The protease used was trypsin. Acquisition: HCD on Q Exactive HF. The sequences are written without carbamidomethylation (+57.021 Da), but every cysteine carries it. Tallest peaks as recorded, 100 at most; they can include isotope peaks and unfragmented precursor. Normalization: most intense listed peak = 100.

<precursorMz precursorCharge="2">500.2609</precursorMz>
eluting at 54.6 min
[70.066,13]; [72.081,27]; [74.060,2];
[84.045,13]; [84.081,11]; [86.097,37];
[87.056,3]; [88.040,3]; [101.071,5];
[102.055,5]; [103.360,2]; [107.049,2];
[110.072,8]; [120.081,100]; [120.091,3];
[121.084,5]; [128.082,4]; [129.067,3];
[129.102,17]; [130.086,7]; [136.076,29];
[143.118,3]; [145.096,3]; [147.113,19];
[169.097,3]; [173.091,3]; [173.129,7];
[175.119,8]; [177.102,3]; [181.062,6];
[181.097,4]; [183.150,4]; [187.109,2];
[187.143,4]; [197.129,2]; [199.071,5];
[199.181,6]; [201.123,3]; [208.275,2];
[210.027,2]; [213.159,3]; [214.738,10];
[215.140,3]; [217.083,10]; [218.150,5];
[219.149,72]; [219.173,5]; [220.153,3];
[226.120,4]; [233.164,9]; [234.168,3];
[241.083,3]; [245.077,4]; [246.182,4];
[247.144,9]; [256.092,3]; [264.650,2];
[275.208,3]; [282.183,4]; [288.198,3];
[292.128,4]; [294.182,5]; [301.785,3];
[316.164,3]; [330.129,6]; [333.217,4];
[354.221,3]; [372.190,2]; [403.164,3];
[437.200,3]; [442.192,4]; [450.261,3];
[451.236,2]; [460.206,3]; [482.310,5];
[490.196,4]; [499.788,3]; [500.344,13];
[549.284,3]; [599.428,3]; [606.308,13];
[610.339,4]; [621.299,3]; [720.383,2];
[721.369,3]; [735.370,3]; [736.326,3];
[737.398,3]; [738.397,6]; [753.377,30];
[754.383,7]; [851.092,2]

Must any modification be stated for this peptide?
Negative.

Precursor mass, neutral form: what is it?
998.507 Da, i.e. (m/z − 1.00728) × 2.

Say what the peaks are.
147.113 -> y1, 246.182 -> y2, 333.217 -> y3, 549.284 -> y5, 606.308 -> y6, 753.377 -> y7, 247.144 -> b2, 451.236 -> b4, 129.102 -> y1-H2O, 130.086 -> y1-NH3, 735.370 -> y7-H2O, 736.326 -> b7-H2O, 219.149 -> a2, 169.097 -> internal SV-H2O, 187.109 -> internal SV, 199.071 -> internal SE-H2O, 217.083 -> internal SE, 292.128 -> internal FGS, 72.081 -> V immonium, 84.045 -> E-H2O immonium, 84.081 -> K-NH3 immonium, 102.055 -> E immonium, 120.081 -> F immonium, 121.084 -> F immonium 13C, 220.153 -> a2 13C, 754.383 -> y7 13C

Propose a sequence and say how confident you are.
FVFGSESVK (confident, 99%)

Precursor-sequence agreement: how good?
The deviation from the calculated m/z of 500.2609 is 0.0 ppm.

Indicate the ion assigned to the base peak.
Ion F immonium is the peak at m/z 120.081: the immonium ion of phenylalanine.

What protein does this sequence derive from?
E3 SUMO-protein ligase RanBP2 (RANBP2, P48820, Bos taurus), residues 380 to 388; number of other genes with the same peptide: 1.